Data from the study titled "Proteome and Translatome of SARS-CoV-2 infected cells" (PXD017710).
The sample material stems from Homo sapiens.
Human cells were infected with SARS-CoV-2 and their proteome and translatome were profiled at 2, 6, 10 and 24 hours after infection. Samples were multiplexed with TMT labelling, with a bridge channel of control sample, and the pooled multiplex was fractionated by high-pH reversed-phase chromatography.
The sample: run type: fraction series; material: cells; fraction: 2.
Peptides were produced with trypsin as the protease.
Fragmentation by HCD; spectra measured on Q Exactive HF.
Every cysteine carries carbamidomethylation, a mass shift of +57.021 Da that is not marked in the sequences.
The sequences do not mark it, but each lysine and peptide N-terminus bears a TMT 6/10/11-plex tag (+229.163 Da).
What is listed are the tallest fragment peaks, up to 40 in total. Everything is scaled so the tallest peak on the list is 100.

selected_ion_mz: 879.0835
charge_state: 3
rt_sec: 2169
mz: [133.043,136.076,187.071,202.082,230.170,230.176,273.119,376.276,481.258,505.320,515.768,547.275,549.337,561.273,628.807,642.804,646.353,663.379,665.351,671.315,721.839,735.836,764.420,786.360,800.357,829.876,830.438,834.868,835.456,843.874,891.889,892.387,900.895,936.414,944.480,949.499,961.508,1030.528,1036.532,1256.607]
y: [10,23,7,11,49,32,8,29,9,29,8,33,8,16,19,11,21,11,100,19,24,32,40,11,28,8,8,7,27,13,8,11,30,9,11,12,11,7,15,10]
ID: YRNPSNCYGEESNAVCEK
Posterior probability: 99%
Chemical formula: C104[13C]8H173N29[15N]2O38S2; Precursor error: +3.0 ppm; Explained intensity: 80%; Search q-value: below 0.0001; Species: Bos taurus
What each peak is: 665.351 y3 | 230.170 tag ion | 764.420 y4 | 735.836 b10++ | 900.895 b13++ | 376.276 y1 | 505.320 y2 | 800.357 b11++ | 835.456 y5 | 136.076 imm. Y | 646.353 b3-NH3 | 671.315 b9++ | 561.273 b7++ | 1036.532 y7 | 843.874 b12++ | 949.499 y6 | 961.508 b6 | 663.379 b3 | 202.082 internal SN | 892.387 b13-NH3++ | 944.480 b6-NH3 | 642.804 b8++ | 133.043 imm. C(cam) | 481.258 b6++ | 936.414 b14++ | 549.337 b2 | 830.438 b5-NH3 | 891.889 b13-H2O++ | 273.119 internal SNA | 834.868 b12-H2O++ | 187.071 internal GE